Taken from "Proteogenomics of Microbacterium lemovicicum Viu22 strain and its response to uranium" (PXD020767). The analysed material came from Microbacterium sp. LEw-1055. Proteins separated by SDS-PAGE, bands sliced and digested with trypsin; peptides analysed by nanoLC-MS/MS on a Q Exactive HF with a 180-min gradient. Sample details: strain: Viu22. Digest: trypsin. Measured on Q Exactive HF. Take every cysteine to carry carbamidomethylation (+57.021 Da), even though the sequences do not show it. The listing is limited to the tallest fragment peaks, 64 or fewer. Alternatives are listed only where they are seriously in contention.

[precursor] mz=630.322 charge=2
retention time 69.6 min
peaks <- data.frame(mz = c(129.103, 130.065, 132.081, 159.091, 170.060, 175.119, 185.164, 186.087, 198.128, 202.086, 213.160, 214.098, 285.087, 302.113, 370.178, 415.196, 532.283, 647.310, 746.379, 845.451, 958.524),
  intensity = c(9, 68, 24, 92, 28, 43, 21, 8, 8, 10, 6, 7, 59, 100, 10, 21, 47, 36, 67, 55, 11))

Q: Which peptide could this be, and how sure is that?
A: WDIVVDTAGQR
Confidence in the match: 99%
Close rivals: none

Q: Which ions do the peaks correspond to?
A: y1 at 175.119, y5 at 532.283, y6 at 647.310, y7 at 746.379, y8 at 845.451, y9 at 958.524, b2 at 302.113, b3 at 415.196, int IV-CO at 185.164, int GQ at 186.087, int IV at 213.160, Imm-W at 159.091

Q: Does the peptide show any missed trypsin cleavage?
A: There are none.

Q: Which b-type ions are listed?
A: b2 and b3.